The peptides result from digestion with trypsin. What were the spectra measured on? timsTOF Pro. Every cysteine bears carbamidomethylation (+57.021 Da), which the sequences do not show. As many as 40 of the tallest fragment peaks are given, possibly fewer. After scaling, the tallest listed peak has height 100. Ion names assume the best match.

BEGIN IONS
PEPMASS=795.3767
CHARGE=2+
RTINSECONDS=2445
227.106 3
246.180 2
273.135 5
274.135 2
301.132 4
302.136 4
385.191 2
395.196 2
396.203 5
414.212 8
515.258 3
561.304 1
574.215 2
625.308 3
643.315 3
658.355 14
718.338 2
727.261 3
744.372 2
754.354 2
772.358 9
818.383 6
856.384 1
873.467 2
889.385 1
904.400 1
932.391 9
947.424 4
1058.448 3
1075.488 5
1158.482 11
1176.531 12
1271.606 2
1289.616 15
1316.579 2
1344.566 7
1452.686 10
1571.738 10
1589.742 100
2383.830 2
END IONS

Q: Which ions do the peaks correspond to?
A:
* 246.180 = y2
* 561.304 = y4
* 658.355 = y5
* 818.383 = y6
* 947.424 = y7
* 1075.488 = y8
* 1176.531 = y9
* 1289.616 = y10
* 1452.686 = y11
* 301.132 = b2
* 414.212 = b3
* 515.258 = b4
* 643.315 = b5
* 772.358 = b6
* 932.391 = b7
* 1158.482 = b9
* 1344.566 = b10
* 1058.448 = y8-NH3
* 1271.606 = y10-H2O
* 718.338 = y11-NH3++
* 396.203 = b3-H2O
* 625.308 = b5-H2O
* 754.354 = b6-H2O
* 273.135 = a2
* 904.400 = a7
* 1589.742 = parent

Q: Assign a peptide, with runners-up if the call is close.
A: HYLTQECPEWVK
Estimated probability: 0.99

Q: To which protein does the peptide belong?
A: Major histocompatibility complex class I-related gene protein-like (LOC116046343, A0A8C9X715, Sander lucioperca), residues 501 to 512.

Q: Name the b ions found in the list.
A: b2, b3, b4, b5, b6, b7, b9 and b10.

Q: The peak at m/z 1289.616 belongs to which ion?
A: The m/z 1289.616 peak is y10, meaning the last 10 residues (LTQECPEWVK), charge 1+.